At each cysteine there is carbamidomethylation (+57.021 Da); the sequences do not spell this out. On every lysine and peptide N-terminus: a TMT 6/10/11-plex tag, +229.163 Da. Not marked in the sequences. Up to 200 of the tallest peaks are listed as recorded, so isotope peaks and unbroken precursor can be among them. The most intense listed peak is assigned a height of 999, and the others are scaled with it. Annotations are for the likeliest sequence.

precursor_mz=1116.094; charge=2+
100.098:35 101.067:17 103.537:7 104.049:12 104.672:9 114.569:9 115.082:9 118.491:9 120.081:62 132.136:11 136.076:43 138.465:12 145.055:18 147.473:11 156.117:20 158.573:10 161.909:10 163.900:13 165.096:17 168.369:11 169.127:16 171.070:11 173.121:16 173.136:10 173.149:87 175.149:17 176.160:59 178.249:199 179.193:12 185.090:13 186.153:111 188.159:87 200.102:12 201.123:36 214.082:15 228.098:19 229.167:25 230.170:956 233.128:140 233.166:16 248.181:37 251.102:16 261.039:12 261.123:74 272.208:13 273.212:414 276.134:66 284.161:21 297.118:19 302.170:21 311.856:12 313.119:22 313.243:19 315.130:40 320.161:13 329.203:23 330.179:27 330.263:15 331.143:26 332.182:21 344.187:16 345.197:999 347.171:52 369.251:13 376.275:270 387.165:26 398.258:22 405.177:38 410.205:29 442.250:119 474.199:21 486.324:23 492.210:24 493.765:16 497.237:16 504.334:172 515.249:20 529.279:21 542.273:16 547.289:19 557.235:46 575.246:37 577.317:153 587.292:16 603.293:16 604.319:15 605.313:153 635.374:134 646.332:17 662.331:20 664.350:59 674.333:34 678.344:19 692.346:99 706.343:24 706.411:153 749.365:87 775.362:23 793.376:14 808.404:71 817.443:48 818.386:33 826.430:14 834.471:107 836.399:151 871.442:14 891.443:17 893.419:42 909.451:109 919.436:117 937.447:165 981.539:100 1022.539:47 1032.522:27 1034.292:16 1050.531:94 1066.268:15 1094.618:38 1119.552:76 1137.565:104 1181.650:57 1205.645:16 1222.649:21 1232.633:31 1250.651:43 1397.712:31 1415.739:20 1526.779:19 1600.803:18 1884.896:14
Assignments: 376.275 y1 +K, 504.334 y2 +Q, 635.374 y3 +M, 706.411 y4 +A, 834.471 y5 +Q, 981.539 y6 +F, 1094.618 y7 +L, 1181.650 y8 +S, 345.197 b1 +D, 442.250 b2 +P, 605.313 b3 +Y, 692.346 b4 +S, 749.365 b5 +G, 836.399 b6 +S, 937.447 b7 +T, 1050.531 b8 +I, 1137.565 b9 +S, 1250.651 b10 +L, 1397.712 b11 +F, 486.324 y2-H2O, 817.443 y5-NH3, 674.333 b4-H2O, 818.386 b6-H2O, 919.436 b7-H2O, 1032.522 b8-H2O, 1119.552 b9-H2O, 1232.633 b10-H2O, 577.317 a3, 664.350 a4, 808.404 a6, 909.451 a7, 1022.539 a8, 1222.649 a10, 200.102 int(QA), 201.123 int(IS), 233.128 int(PY-CO), 251.102 int(YS), 261.123 int(PY), 276.134 int(FQ), 284.161 int(STI-H2O), 302.170 int(STI), 331.143 int(QAM), 347.171 int(FQA), 405.177 int(PYSG), 492.210 int(PYSGS), 120.081 imm. F, 136.076 imm. Y, 230.170 cleaved tag
Assignment: DPYSGSTISLFQAMQK
Est. probability: 99%
Next best: nothing close
Modified residues: only the fixed ones; Monoisotopic mass: 2230.1710 Da; Explained intensity: 70%; Backbone bonds with an ion: 15 of 15; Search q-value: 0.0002; Protein match: Plectin (PLEC, Q15149); Protein positions: 3575-3590; Measured neutral mass: 2230.173 Da

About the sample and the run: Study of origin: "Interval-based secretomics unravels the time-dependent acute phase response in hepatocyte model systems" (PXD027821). The analysed material came from Homo sapiens. Secretomes dried, processed by SP3, digested with trypsin/LysC, TMT-labelled, pooled, high-pH reversed-phase fractionated into 8 fractions; nanoLC C18 50 cm, DDA on Q Exactive Plus or Orbitrap Fusion Lumos. Experimental condition: material: secretome (cell culture supernatant). Digestion protease: trypsin.